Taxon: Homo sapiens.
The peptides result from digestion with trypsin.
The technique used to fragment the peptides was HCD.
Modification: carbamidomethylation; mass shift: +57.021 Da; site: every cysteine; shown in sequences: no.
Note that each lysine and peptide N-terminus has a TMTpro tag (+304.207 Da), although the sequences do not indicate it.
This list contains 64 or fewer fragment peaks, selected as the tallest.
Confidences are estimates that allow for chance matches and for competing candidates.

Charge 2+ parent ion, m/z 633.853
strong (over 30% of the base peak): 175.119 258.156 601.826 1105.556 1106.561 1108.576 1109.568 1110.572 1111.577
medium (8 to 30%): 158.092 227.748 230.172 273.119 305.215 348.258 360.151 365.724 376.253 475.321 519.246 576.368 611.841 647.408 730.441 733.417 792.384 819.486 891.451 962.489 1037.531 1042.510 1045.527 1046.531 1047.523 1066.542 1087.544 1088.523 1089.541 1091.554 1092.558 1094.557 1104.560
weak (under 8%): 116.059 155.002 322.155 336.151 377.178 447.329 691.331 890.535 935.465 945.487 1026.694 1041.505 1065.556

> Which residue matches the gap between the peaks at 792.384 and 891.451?
A residue mass of 99.068, that of valine (V), matches the observed gap of 99.067.

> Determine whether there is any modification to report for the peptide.
Nope.

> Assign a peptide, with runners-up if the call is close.
AVTATAASDR, very high

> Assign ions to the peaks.
158.092 y1-NH3
175.119 y1
273.119 y2-NH3
305.215 whole tag
348.258 a1
360.151 y3-NH3
376.253 b1
377.178 y3
447.329 a2
475.321 b2
519.246 y5
576.368 b3
647.408 b4
691.331 y7
730.441 b5-H2O
792.384 y8
819.486 b6
890.535 b7
891.451 y9

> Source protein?
Hepatoma-derived growth factor-related protein 2 (HDGFL2, Q7Z4V5), residues 130 to 139.

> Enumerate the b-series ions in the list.
b1, b2, b3, b4, b6 and b7.

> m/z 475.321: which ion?
Peak m/z 475.321 -> b2: the first 2 residues (AV), charge 1+.

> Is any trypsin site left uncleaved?
Missed cleavages: none.